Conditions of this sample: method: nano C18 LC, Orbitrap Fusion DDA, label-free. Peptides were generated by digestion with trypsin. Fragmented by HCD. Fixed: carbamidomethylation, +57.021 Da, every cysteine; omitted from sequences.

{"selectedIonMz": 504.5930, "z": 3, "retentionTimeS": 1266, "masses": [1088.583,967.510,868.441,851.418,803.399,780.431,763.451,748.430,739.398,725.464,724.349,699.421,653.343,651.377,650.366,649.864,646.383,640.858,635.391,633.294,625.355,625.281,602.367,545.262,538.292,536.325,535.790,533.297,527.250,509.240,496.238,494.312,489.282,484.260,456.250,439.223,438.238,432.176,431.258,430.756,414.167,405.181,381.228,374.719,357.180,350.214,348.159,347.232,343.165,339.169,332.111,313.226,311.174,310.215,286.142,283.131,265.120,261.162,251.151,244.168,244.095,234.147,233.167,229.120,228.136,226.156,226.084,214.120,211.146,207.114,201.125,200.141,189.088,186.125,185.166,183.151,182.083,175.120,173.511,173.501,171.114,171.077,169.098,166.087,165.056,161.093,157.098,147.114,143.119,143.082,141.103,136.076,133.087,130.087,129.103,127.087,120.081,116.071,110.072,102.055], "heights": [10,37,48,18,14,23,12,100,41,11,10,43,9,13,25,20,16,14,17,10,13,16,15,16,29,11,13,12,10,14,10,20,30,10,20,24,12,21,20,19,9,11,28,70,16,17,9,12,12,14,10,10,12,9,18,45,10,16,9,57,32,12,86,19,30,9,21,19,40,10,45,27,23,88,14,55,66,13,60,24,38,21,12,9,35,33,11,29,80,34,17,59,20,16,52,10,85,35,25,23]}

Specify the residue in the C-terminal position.
Lysine, written K.

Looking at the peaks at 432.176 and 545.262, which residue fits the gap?
Subtraction gives 113.086, which matches the residue mass of leucine or isoleucine (L/I) (113.084).

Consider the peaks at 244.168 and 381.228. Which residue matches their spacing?
Observed 137.060, residue mass 137.059, matched to histidine (H).

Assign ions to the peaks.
[(102.055, "imm. E"), (110.072, "imm. H"), (129.103, "y(1)-H2O"), (130.087, "y(1)-NH3"), (147.114, "y(1)"), (161.093, "a(2)"), (171.077, "b(2)-H2O"), (189.088, "b(2)"), (226.156, "y(2)-H2O"), (244.168, "y(2)"), (381.228, "y(3)"), (414.167, "b(4)-H2O"), (432.176, "b(4)"), (484.260, "y(8)^2"), (494.312, "y(4)"), (527.250, "b(5)-H2O"), (545.262, "b(5)"), (625.355, "y(5)"), (653.343, "y(11)-H2O^2"), (739.398, "y(6)"), (851.418, "y(7)-NH3"), (868.441, "y(7)"), (967.510, "y(8)")]

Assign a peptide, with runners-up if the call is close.
STENIVENMLHPK
Reliability: near certain
Other possibilities: nothing close

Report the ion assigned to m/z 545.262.
At m/z 545.262: b(5), corresponding to the first 5 residues (STENI), charge 1+.

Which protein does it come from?
D-arabinose dehydrogenase [NAD(P)+] heavy chain (ARA1, P38115), residues 7 to 19.

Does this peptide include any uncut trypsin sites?
None.

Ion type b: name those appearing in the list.
b2, b4 and b5.